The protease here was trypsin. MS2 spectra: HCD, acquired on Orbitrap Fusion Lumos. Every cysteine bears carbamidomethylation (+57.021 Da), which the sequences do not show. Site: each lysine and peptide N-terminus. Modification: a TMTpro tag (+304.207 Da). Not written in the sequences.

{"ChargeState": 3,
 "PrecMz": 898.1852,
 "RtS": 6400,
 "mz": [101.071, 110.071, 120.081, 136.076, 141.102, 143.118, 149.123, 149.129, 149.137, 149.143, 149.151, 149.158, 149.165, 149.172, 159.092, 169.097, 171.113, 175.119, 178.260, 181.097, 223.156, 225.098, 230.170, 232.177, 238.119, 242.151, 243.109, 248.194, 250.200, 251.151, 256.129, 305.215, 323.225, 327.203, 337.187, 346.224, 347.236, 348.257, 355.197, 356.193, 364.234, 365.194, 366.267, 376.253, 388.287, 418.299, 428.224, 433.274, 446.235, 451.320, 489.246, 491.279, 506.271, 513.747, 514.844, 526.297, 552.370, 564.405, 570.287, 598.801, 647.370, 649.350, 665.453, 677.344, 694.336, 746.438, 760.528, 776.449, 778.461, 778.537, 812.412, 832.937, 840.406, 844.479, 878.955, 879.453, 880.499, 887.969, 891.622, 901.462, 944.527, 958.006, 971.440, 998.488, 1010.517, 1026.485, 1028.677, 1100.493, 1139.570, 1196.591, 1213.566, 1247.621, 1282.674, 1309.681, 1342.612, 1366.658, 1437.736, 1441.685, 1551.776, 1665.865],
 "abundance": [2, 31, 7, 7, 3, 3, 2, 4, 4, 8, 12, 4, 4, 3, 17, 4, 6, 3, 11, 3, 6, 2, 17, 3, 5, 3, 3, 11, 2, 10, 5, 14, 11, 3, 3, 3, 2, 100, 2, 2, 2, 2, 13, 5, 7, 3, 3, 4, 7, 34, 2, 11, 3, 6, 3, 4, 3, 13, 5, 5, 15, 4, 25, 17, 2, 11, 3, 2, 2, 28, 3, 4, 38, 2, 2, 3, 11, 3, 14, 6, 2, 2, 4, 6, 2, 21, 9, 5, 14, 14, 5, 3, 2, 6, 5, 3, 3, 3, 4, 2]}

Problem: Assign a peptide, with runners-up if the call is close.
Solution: ADGEYWLGLQNLHLLTLK
Chance of being right: 99%

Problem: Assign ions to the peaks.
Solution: 348.26 -> a1, 840.41 -> b5, 451.32 -> y1, 110.07 -> immonium H, 778.54 -> y4, 665.45 -> y3, 1026.49 -> b6, 677.34 -> b4, 159.09 -> immonium W, 305.22 -> tag ion, 891.62 -> y5, 1139.57 -> b7, 1196.59 -> b8, 564.41 -> y2, 491.28 -> b2, 251.15 -> internal LH, 1028.68 -> y6, 136.08 -> immonium Y, 1309.68 -> b9, 998.49 -> a6, 171.11 -> internal LG, 223.16 -> internal LH-CO, 901.46 -> b13 2+, 376.25 -> b1, 1551.78 -> b11, 649.35 -> a4, 812.41 -> a5, 242.15 -> internal LQ, 760.53 -> y4-H2O, 514.84 -> y6 2+, 1437.74 -> b10, 243.11 -> internal QN, 143.12 -> internal LG-CO, 356.19 -> internal LQN, 101.07 -> immonium Q, 364.23 -> internal LHL, 365.19 -> internal NLH, 958.01 -> b14 2+

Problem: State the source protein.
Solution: Microfibril-associated glycoprotein 4 (Mfap4, Q9D1H9), residues 108 to 125.

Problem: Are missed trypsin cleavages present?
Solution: Zero.

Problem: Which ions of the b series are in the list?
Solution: b1, b2, b4, b5, b6, b7, b8, b9, b10, b11, b13 and b14.

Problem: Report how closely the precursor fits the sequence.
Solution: Calculation gives m/z 898.1821, hence an error of +3.4 ppm.